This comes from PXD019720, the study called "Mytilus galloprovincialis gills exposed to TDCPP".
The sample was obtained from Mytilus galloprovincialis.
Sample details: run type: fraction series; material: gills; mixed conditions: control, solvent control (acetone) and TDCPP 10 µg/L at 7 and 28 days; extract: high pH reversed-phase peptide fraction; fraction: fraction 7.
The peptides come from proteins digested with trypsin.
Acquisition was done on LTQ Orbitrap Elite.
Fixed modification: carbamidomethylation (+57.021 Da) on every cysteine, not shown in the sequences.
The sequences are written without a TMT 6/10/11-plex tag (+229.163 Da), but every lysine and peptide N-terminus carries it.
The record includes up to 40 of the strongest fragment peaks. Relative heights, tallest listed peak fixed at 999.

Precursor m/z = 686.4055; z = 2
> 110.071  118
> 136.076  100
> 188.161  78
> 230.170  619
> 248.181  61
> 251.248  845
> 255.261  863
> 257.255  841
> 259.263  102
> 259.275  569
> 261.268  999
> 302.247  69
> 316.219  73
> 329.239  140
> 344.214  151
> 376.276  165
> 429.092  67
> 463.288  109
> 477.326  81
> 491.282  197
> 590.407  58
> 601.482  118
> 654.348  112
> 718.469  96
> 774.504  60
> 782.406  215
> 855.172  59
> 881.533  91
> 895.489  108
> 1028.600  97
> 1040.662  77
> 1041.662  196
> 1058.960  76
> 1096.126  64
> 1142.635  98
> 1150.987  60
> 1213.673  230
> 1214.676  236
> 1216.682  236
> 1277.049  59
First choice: NFYQLTK
Assignment confidence: 99%
Chemical formula: C59[13C]8H104N12[15N]2O16; Theoretical neutral mass: 1370.7964 Da; Precursor mass error: +0.0 ppm; Bonds covered: 6 of 6; Measured neutral mass: 1370.796 Da; Residues the ladder does not order: none
Assigned peaks:
- y1, 376.276
- y2, 477.326
- y3, 590.407
- y4, 718.469
- y5, 881.533
- y6, 1028.600
- b1, 344.214
- b2, 491.282
- b3, 654.348
- b4, 782.406
- b5, 895.489
- a1, 316.219
- a2, 463.288
- immonium Y, 136.076
- tag ion, 230.170